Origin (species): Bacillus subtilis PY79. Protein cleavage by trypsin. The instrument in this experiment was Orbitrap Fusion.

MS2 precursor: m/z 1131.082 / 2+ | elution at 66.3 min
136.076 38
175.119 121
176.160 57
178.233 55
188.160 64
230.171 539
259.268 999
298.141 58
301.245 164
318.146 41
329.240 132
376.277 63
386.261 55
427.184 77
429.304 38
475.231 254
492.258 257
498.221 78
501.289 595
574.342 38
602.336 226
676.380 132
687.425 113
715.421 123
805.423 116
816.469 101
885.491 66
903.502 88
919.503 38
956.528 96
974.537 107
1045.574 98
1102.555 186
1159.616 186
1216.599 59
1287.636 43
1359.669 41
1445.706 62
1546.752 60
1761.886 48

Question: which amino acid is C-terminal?
Arginine (R)

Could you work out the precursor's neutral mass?
M = (m/z − 1.00728) × 2 = 2260.149 Da.

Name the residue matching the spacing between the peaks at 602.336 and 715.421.
The step is 113.085; leucine or isoleucine (L/I) has residue mass 113.084 and matches it.

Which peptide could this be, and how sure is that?
[TMT6plex]-VGDTITSAANPAEEALPGYR
Probability correct: 99%
Other candidates: n/a

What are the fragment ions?
175.119	y1
492.258	y4
676.380	y6
805.423	y7
1102.555	y10
1216.599	y11
1287.636	y12
1445.706	y14
1546.752	y15
329.240	b1
386.261	b2
501.289	b3
602.336	b4
715.421	b5
816.469	b6
903.502	b7
974.537	b8
1045.574	b9
1159.616	b10
475.231	y4-17
885.491	b7-18
956.528	b8-18
301.245	a1
574.342	a4
687.425	a5
298.141	internal PAE
318.146	internal PGY
427.184	internal PAEE
498.221	internal PAEEA
136.076	Y immonium
230.171	intact tag